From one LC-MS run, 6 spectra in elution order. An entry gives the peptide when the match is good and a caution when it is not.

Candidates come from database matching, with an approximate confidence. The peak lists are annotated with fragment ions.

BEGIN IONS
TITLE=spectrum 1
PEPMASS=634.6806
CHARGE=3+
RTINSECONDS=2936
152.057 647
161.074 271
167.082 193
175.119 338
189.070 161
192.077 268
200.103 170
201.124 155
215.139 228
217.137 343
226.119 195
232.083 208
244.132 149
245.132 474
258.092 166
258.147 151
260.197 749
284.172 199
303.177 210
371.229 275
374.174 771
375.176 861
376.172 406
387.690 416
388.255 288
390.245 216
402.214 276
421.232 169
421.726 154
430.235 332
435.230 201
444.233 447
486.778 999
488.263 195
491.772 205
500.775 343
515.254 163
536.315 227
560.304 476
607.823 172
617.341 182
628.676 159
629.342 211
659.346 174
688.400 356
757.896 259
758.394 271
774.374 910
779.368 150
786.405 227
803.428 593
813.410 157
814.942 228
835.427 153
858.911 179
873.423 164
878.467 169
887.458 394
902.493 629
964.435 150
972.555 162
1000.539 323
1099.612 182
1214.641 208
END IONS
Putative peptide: unidentified

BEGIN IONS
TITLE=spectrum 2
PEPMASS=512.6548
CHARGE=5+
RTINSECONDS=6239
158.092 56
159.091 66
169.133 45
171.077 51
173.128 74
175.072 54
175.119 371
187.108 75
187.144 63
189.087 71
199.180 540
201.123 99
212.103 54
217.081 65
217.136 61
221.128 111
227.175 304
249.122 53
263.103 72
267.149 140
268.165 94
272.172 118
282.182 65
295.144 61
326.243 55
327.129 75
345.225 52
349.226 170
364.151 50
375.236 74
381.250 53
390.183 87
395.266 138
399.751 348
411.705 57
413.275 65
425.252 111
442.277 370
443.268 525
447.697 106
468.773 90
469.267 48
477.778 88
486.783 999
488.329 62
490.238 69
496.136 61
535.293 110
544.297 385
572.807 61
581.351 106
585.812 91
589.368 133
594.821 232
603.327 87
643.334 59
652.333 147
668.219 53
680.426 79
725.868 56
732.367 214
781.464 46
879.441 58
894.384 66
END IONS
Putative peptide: not identified

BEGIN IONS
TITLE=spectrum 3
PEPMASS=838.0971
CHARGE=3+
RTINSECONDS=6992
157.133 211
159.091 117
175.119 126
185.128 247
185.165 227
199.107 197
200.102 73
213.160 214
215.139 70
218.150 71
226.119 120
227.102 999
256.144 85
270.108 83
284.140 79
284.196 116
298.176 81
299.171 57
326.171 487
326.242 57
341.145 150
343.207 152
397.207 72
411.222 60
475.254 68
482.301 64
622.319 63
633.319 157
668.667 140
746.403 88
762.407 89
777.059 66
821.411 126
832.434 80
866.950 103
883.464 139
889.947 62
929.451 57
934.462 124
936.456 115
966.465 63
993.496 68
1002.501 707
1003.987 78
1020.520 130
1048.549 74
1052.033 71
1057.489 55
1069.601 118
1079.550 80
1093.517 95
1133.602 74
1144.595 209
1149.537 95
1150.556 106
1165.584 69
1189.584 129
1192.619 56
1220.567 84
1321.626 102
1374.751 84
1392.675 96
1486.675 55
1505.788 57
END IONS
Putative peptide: none found

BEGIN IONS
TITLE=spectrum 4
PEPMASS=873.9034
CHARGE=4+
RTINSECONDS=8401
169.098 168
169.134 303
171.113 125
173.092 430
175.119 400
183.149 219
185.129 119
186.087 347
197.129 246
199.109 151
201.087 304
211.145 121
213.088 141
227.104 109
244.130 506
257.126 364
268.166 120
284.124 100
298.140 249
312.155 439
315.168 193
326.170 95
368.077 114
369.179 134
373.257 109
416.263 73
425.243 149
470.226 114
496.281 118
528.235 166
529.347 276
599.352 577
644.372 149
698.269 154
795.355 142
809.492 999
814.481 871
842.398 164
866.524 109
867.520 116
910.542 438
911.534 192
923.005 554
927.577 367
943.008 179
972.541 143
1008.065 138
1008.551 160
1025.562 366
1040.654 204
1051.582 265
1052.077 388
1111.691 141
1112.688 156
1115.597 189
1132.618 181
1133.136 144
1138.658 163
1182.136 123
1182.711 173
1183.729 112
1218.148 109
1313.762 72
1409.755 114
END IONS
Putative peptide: no peptide assigned

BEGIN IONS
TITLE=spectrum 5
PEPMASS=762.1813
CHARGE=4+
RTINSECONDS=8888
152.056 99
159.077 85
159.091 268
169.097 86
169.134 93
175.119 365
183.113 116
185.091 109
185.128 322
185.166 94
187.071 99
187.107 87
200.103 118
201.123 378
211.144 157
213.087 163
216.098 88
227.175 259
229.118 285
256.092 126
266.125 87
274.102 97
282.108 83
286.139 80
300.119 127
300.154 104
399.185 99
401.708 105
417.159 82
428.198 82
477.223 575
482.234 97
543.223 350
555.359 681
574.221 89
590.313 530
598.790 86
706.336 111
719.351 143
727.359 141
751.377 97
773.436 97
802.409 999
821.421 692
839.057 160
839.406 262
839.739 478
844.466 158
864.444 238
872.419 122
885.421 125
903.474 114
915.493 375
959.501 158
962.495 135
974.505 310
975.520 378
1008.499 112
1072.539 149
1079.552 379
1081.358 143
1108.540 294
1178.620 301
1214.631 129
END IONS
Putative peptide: no reliable match
Several fragments fit a peptide of similar m/z: GSEVGAHILSGAVLDPC[Carbamidomethyl]GLDALIPDWKEK, charge 4, m/z 762.64; its peaks: b3+ (274.10), b8+ (751.38), y6+ (802.41), y7+ (915.49), b12+ (1079.55), b13+ (1178.62)

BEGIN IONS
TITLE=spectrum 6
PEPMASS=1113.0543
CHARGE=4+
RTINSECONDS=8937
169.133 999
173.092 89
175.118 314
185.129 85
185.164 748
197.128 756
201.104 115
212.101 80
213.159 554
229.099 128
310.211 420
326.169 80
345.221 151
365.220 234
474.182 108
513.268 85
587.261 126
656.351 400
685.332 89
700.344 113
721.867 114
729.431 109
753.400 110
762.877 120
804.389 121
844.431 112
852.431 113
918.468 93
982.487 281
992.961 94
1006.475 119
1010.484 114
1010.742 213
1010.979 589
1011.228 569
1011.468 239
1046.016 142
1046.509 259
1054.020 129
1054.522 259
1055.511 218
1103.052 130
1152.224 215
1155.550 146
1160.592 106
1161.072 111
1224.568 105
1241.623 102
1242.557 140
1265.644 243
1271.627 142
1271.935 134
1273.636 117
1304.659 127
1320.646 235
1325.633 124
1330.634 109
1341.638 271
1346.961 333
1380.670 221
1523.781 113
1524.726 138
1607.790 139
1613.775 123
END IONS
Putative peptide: none found

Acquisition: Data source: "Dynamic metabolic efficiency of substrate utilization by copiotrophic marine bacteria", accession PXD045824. Species listed for the study: Alteromonas macleodii and Ruegeria pomeroyi DSS-3. The sample: strain: DSS-3; material: cells; medium: glucose + acetate. Digestion was done with trypsin. The measurements were made on Orbitrap Fusion.